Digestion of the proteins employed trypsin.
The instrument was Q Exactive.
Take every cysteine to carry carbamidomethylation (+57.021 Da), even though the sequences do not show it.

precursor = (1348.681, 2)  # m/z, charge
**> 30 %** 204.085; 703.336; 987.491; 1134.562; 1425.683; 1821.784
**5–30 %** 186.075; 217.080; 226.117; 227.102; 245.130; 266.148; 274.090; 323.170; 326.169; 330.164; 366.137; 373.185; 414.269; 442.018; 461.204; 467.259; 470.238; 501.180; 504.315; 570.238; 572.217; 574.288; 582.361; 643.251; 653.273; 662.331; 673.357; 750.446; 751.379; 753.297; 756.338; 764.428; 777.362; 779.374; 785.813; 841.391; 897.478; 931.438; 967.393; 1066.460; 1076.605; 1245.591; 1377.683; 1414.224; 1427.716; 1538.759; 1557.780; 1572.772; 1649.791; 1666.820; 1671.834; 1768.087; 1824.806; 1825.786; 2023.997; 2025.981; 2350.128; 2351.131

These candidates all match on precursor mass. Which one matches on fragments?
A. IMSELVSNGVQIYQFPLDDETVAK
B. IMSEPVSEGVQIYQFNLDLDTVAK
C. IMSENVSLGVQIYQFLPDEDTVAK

Option: A; peptide: IMSELVSNGVQIYQFPLDDETVAK. Tally of matched b and y ions: 13 for A, 2 for B and 10 for C.

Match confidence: firm, 99%
Fragment matches: y6 at 662.331, y7 at 777.362, y9 at 987.491, y10 at 1134.562, y12 at 1425.683, y13 at 1538.759, y14 at 1666.820, y18 at 2023.997, b2 at 245.130, b4 at 461.204, b5 at 574.288, b6 at 673.357, b9 at 931.438, y11-NH3 at 1245.591, y14-NH3 at 1649.791, int(PLD) at 326.169, int(SEL) at 330.164, int(QFP) at 373.185, int(PLDDE) at 570.238